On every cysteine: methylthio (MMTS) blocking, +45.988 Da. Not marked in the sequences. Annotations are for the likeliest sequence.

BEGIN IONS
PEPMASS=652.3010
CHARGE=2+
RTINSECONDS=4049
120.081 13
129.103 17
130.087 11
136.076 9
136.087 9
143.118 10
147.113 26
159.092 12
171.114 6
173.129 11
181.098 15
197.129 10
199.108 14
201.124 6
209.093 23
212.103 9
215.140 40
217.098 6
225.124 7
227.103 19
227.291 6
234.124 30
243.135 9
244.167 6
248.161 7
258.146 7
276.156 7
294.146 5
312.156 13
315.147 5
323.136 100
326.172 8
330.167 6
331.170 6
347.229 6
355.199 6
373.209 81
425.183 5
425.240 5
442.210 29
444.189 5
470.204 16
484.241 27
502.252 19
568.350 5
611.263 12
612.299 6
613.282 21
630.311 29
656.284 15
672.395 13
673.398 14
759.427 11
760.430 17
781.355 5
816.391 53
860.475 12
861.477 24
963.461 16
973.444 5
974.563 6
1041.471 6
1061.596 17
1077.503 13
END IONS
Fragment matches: 147.113 y1 +K, 276.156 y2 +E, 373.209 y3 +P, 502.252 y4 +E, 630.311 y5 +Q, 816.391 y6 +W, 963.461 y7 +F, 1077.503 y8 +N, 227.103 b2 +EP, 129.103 y1-H2O, 130.087 y1-NH3, 258.146 y2-H2O, 355.199 y3-H2O, 484.241 y4-H2O, 612.299 y5-H2O, 613.282 y5-NH3, 209.093 b2-H2O, 323.136 b3-H2O, 470.204 b4-H2O, 656.284 b5-H2O, 199.108 a2, 212.103 internal PN, 315.147 internal WQ, 444.189 internal WQE, 120.081 immonium F, 159.092 immonium W
Peptide: EPNFWQEPEK (high)
Monoisotopic mass: 1302.5881 Da | Error: -0.5 ppm | Bonds covered: 8 of 9 | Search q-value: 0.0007 | Observed mass: 1302.587 Da

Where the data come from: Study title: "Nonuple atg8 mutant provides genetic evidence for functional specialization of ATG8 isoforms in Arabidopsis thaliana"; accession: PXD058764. Source organism: Arabidopsis thaliana. Recorded for this sample: strain: Col-0; material: seedlings, 7-day-old; extract: streptavidin pull-down of biotinylated proteins, on-bead trypsin digest. Proteins were proteolysed with trypsin. Note that the data were acquired on Orbitrap Exploris 480 with HCD fragmentation.